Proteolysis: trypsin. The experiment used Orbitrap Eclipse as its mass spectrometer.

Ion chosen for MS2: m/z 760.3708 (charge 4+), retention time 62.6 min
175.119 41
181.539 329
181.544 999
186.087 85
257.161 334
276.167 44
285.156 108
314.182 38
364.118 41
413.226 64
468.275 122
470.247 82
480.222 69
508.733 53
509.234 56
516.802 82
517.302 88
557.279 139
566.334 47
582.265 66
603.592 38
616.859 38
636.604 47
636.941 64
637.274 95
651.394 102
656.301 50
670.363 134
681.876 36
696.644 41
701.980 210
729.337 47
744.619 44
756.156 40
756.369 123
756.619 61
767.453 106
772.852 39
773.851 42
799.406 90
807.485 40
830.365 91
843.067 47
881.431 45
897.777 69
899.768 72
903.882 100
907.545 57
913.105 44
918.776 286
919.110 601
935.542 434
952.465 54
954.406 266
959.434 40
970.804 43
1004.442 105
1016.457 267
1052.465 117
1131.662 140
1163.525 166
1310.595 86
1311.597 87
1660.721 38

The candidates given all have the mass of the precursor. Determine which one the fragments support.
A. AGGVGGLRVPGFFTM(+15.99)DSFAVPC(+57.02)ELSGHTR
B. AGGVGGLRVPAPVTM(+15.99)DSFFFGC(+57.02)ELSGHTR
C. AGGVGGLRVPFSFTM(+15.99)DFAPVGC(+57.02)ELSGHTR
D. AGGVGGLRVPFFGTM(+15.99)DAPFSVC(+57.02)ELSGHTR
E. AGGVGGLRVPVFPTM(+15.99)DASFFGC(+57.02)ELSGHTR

Answer: B

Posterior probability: 0.99
Fragment assignments: 175.12 -> y1, 186.09 -> b3, 257.16 -> a4, 276.17 -> y2, 285.16 -> b4, 364.12 -> int. TM(+15.99)D, 413.23 -> y3, 468.28 -> b11²⁺, 470.25 -> y4, 480.22 -> y8²⁺, 508.73 -> y9²⁺, 509.23 -> y9²⁺ M+1, 516.80 -> b12²⁺, 517.30 -> b12²⁺ M+1, 557.28 -> y5, 566.33 -> b13²⁺, 582.27 -> y10²⁺, 616.86 -> b14²⁺, 636.60 -> y16³⁺, 636.94 -> y16³⁺ M+1, 637.27 -> y16³⁺ M+2, 670.36 -> y6, 701.98 -> y18³⁺, 729.34 -> y12²⁺, 767.45 -> b9, 772.85 -> y13²⁺, 799.41 -> y7, 830.37 -> y14²⁺, 843.07 -> y22³⁺, 899.77 -> y24³⁺, 903.88 -> y15²⁺, 907.55 -> a11, 918.78 -> y25³⁺, 919.11 -> y25³⁺ M+1, 935.54 -> b11, 954.41 -> y16²⁺, 959.43 -> y8, 970.80 -> y27³⁺, 1016.46 -> y9, 1052.47 -> y18²⁺, 1131.66 -> b13, 1163.53 -> y10, 1310.60 -> y11, 1311.60 -> y11 M+1